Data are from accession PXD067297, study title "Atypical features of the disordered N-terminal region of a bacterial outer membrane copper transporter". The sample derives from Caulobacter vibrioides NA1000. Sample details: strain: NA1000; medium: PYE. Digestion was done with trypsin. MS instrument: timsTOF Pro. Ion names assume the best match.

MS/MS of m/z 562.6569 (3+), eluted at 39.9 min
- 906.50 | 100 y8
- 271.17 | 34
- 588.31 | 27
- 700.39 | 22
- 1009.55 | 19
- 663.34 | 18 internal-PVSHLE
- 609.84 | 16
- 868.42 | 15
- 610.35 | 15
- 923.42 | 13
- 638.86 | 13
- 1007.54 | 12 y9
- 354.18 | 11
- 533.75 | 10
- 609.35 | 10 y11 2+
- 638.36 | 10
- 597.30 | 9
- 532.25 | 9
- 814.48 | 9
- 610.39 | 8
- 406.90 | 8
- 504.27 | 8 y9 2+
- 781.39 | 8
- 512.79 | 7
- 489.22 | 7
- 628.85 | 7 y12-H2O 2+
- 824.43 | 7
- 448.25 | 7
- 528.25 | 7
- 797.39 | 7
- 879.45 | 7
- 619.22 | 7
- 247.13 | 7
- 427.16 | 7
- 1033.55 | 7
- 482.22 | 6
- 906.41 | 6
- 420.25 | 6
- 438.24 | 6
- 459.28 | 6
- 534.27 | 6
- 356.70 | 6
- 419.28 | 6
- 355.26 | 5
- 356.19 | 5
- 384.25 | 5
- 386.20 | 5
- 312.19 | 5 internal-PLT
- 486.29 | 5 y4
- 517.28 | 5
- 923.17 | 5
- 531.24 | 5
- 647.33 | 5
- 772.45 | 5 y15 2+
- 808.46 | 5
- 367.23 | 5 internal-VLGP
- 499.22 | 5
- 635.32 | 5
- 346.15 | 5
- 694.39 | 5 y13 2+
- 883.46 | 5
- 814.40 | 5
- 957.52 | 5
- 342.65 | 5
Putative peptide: AAGVLGPLTPVSHLEPK 0.70